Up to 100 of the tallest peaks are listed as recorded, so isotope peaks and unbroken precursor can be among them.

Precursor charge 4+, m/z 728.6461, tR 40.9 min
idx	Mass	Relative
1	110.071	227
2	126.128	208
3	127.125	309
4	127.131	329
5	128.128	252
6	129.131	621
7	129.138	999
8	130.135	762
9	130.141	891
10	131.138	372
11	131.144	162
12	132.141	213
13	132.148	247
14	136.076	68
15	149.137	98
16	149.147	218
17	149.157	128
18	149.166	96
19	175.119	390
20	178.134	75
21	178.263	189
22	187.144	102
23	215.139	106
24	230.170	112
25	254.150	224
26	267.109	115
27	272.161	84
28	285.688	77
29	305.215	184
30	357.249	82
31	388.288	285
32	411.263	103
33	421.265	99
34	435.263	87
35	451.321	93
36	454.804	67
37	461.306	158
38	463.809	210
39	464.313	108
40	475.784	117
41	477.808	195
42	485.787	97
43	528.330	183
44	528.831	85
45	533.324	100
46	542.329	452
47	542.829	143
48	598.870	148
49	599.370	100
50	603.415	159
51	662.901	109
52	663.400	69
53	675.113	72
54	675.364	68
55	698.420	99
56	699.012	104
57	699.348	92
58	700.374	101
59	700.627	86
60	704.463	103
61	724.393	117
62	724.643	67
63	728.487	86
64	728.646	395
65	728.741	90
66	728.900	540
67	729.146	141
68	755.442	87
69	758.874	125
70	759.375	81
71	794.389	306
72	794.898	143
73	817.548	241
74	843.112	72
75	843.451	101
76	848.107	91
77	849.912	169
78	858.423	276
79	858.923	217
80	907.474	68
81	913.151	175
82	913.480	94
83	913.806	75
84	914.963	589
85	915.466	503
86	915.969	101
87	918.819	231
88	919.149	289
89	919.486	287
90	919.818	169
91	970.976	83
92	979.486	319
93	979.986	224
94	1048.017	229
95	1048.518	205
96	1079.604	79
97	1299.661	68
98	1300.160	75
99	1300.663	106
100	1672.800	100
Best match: LTGIK[TMTpro]HELQANC[Carbamidomethyl]YEEVK[TMTpro]DR
Assignment confidence: 99%
Modified residues: a TMTpro tag on K5, carbamidomethylation on C12 and a TMTpro tag on K17 | Molecular formula: C114[13C]14H209N31[15N]4O39S | Theoretical neutral mass: 2910.5519 Da | Precursor error: +1.2 ppm | Cleavages seen: 15 of 18 | Taxon: Mus musculus | Precursor neutral mass: 2910.555 Da
Assigned peaks: 110.071 = Imm-H; 126.128 = reporter ion; 127.125 = reporter ion; 127.131 = reporter ion; 128.128 = reporter ion; 129.131 = reporter ion; 129.138 = reporter ion; 130.135 = reporter ion; 130.141 = reporter ion; 131.138 = reporter ion; 131.144 = reporter ion; 132.141 = reporter ion; 132.148 = reporter ion; 136.076 = Imm-Y; 175.119 = y1; 187.144 = a2; 215.139 = b2; 254.150 = b3-H2O; 267.109 = int HE; 272.161 = b3; 305.215 = cleaved tag; 411.263 = y4 2+; 475.784 = y5 2+; 477.808 = b6 2+; 533.324 = b7-H2O 2+; 542.329 = b7 2+; 542.829 = b7 2+ 13C; 598.870 = b8 2+; 599.370 = b8 2+ 13C; 603.415 = int GIK[TMTpro]; 662.901 = b9 2+; 663.400 = b9 2+ 13C; 675.113 = y17 4+; 675.364 = y17 4+ 13C; 698.420 = b10 2+; 699.012 = y14 3+; 699.348 = y14 3+ 13C; 700.374 = y18 4+; 700.627 = y18 4+ 13C; 704.463 = int TGIK[TMTpro]; 724.393 = p-NH3 4+; 724.643 = p-NH3 4+ 13C; 728.646 = p 4+; 728.900 = p 4+ 13C; 729.146 = p 4+ 13C2; 755.442 = b11 2+; 758.874 = y9 2+; 759.375 = y9 2+ 13C; 794.389 = y10 2+; 817.548 = b5; 843.112 = y15 3+; 843.451 = y15 3+ 13C; 849.912 = y11-NH3 2+; 858.423 = y11 2+; 858.923 = y11 2+ 13C; 913.151 = b18 3+; 913.480 = b18 3+ 13C; 914.963 = y12 2+; 915.466 = y12 2+ 13C; 915.969 = y12 2+ 13C2; 970.976 = y13-NH3 2+; 979.486 = y13 2+; 979.986 = y13 2+ 13C; 1048.017 = y14 2+; 1048.518 = y14 2+ 13C; 1079.604 = y6

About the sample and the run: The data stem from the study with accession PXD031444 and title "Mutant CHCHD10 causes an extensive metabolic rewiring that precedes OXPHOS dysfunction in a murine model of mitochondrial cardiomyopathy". Organism of origin: Mus musculus. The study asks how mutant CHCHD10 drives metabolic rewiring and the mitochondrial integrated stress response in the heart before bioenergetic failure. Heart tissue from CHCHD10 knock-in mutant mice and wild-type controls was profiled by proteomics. The sample: material: heart. The proteins underwent trypsin digestion. Peptides were fragmented with HCD and the spectra were recorded on Orbitrap Fusion Lumos.